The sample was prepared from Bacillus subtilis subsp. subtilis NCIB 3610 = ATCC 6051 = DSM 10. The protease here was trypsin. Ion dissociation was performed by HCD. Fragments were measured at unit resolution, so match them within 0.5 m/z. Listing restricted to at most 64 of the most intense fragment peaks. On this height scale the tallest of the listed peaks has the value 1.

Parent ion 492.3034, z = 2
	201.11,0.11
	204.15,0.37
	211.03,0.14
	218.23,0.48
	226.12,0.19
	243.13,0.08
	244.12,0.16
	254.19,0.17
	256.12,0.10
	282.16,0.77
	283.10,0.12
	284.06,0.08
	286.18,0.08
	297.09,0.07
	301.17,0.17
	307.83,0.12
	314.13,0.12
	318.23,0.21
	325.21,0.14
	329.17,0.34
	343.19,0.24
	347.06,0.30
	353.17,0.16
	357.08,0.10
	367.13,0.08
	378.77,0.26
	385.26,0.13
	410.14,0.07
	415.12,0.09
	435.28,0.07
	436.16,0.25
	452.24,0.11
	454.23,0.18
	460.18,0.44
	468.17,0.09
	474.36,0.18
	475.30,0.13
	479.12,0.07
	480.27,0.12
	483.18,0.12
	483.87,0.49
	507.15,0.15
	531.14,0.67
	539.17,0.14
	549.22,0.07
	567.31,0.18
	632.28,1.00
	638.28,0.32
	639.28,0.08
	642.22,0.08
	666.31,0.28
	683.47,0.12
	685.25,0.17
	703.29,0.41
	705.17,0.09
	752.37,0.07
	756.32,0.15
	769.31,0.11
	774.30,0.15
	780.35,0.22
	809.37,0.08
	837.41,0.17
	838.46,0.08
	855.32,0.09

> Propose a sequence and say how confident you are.
RPIISVNGK
Reliability: 0.99

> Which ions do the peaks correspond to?
* 204.15 = y2+
* 226.12 = a2+
* 254.19 = b2+
* 318.23 = y3+
* 367.13 = b3+
* 480.27 = b4+
* 483.18 = precursor-H2O++
* 549.22 = b5-H2O+
* 567.31 = b5+
* 666.31 = b6+
* 752.37 = a7+
* 780.35 = b7+
* 837.41 = b8+
* 838.46 = b8+ 13C

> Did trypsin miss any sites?
No.

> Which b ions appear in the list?
b2, b3, b4, b5, b6, b7 and b8.